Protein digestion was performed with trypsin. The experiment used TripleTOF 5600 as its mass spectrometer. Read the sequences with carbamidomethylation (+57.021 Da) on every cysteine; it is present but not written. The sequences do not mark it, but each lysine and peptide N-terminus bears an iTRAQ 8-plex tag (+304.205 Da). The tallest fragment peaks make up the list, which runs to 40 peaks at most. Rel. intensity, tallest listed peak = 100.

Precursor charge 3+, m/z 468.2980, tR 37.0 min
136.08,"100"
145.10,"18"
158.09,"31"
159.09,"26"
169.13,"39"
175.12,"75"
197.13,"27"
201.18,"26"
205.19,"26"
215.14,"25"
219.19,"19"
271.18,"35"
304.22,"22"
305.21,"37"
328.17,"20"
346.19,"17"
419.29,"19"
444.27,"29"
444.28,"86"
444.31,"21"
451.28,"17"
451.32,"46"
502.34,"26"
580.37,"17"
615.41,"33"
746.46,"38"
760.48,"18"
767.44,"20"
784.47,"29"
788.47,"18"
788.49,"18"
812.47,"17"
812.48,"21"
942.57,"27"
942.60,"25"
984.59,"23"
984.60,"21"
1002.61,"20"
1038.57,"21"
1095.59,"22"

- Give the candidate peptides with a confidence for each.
  #1 RPVMLTLLR | 99%

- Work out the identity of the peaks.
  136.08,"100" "none"
145.10,"18" "none"
158.09,"31" "y1-NH3"
159.09,"26" "none"
169.13,"39" "none"
175.12,"75" "y1"
197.13,"27" "none"
201.18,"26" "none"
205.19,"26" "none"
215.14,"25" "none"
219.19,"19" "none"
271.18,"35" "y2-NH3"
304.22,"22" "none"
305.21,"37" "intact tag"
328.17,"20" "none"
346.19,"17" "none"
419.29,"19" "none"
444.27,"29" "none"
444.28,"86" "none"
444.31,"21" "none"
451.28,"17" "b5^2+"
451.32,"46" "none"
502.34,"26" "y4"
580.37,"17" "none"
615.41,"33" "y5"
746.46,"38" "y6"
760.48,"18" "none"
767.44,"20" "none"
784.47,"29" "none"
788.47,"18" "b4"
788.49,"18" "none"
812.47,"17" "none"
812.48,"21" "none"
942.57,"27" "y8"
942.60,"25" "none"
984.59,"23" "b6-H2O"
984.60,"21" "none"
1002.61,"20" "b6"
1038.57,"21" "none"
1095.59,"22" "none"

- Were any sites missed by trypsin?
  None present.

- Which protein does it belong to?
  HECT-type E3 ubiquitin transferase (HUWE1, A0ABI7WBH8), residues 1721 to 1729.

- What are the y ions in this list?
  y1, y4, y5, y6 and y8.